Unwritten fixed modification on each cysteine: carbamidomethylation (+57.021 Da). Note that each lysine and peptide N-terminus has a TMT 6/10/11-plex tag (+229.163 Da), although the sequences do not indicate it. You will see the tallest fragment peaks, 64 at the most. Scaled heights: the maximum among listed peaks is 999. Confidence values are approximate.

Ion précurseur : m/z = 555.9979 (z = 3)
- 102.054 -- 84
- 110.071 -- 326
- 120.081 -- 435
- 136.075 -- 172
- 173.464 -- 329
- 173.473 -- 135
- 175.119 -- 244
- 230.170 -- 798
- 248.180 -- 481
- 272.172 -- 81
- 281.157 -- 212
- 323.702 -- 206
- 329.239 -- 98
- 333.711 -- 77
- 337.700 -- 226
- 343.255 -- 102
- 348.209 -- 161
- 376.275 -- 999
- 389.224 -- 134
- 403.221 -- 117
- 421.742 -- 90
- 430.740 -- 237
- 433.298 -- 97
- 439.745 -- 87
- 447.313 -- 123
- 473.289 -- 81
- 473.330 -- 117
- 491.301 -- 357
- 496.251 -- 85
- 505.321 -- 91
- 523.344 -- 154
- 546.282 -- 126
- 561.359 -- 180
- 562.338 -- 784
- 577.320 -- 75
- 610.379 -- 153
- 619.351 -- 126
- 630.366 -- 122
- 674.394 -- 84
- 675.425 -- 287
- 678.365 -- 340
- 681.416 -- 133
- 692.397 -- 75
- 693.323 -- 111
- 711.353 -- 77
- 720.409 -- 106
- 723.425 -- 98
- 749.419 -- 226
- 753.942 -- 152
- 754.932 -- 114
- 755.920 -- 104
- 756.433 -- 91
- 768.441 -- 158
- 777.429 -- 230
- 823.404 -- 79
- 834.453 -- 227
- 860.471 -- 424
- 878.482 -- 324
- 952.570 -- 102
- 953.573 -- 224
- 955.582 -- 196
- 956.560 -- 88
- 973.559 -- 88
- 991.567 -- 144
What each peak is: 102.054: E immonium | 120.081: F immonium | 230.170: intact tag | 376.275: y1 | 473.289: y2-H2O | 491.301: y2 | 562.338: y3 | 577.320: b3 | 674.394: y10-H2O 2+ | 675.425: y4 | 678.365: b4 | 777.429: b5 | 860.471: b6-H2O | 878.482: b6 | 973.559: b7-H2O | 991.567: b7
Proposed sequence: AEFTVTLIADK [0.99]
Calculated monoisotopic mass: 1664.9755 Da; Mass error: -2.2 ppm; Backbone bonds with an ion: 8 of 10; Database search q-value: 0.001; Protein match: Aminopeptidase (CTHT_0067310, G0SGR7); Protein positions: 167-177; Measured neutral mass: 1664.972 Da

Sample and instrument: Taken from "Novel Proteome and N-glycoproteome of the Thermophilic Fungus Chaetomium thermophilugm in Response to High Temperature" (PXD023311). The sample under study is from Thermochaetoides thermophila. Sample details: strain: CGMCC 3.17990; material: mycelium; medium: CCM medium; time: 3 days growth; temperature: 30, 50 and 55 °C mixed in one TMT set; fraction: 6. Protein digestion was performed with trypsin. MS2 spectra: HCD, acquired on Q Exactive Plus.